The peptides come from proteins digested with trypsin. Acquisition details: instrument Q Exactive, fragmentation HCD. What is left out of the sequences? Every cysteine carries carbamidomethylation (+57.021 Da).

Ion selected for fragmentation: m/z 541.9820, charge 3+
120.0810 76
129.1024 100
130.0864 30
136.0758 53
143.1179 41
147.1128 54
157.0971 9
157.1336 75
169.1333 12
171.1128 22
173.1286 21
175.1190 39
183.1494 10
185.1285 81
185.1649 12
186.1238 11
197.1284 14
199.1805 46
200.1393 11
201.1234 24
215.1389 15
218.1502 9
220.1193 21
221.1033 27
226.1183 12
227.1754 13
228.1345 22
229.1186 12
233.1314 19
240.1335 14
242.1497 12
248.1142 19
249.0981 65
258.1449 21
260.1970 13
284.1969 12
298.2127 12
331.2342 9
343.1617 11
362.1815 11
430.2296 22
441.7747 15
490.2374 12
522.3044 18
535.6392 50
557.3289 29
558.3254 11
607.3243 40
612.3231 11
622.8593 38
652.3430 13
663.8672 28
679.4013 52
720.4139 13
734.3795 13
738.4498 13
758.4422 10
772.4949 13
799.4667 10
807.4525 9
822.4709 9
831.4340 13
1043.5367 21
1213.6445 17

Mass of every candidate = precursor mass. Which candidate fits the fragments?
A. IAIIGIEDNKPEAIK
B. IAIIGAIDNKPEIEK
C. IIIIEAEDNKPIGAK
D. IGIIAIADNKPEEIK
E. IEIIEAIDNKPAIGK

Option: A; peptide: IAIIGIEDNKPEAIK. Looking at matched b and y ions, we get 12 for A, 7 for B, 3 for C, 5 for D and 1 for E.

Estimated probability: 99%
Fragment annotation:
* 147.11 = y1
* 260.20 = y2
* 331.23 = y3
* 557.33 = y5
* 799.47 = y7
* 1043.54 = y9
* 1213.64 = y11
* 607.32 = y11 2+
* 663.87 = y12 2+
* 720.41 = y13 2+
* 185.13 = b2
* 298.21 = b3
* 129.10 = y1-H2O
* 130.09 = y1-NH3
* 157.13 = a2
* 284.20 = int. IIG